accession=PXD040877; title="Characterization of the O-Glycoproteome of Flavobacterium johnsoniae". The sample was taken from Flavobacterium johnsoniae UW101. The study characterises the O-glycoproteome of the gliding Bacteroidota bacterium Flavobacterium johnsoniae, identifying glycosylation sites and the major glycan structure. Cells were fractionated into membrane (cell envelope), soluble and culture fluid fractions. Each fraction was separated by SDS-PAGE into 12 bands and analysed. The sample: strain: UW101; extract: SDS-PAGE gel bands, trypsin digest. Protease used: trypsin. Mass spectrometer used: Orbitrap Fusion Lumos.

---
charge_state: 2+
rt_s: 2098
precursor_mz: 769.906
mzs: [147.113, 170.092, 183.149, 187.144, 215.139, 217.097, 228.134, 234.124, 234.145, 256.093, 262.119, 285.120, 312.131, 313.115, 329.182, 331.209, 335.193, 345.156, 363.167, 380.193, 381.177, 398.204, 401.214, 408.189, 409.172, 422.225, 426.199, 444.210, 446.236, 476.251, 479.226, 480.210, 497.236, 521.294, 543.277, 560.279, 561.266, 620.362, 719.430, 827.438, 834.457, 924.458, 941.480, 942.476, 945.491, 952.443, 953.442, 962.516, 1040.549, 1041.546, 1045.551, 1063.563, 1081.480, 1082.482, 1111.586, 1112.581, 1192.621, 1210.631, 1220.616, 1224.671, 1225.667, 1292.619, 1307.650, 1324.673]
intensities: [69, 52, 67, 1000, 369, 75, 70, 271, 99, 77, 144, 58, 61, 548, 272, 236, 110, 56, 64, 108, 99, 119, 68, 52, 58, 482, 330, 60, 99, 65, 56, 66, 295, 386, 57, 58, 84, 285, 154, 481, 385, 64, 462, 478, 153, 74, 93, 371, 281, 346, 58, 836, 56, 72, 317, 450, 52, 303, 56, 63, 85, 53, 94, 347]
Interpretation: TLNFTQDVVVSTSK
Conf.: secure
PTMs: none | Chemical formula: C67H111N17O24 | Intensity explained: 52% | Bond coverage: 12 of 13 | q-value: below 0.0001 | From protein: Chitinase ChiA (chiA, A5FB63) | Residues: 714-727 | Organism: Flavobacterium johnsoniae | Precursor neutral mass: 1537.797 Da | Residues whose order the peaks leave open: T1-L2
Peaks accounted for:
y1	147.113
y2	234.145
y3	335.193
y4	422.225
y5	521.294
y6	620.362
y7	719.430
y8	834.457
y9	962.516
y10	1063.563
y11	1210.631
y12	1324.673
b2	215.139
b3	329.182
b4	476.251
y9-NH3	945.491
y10-H2O	1045.551
y11-H2O	1192.621
y12-NH3	1307.650
a2	187.144
internal LN	228.134
internal NF-CO	234.124
internal NF	262.119
internal NFT-H2O	345.156
internal NFT	363.167
internal TQDV	444.210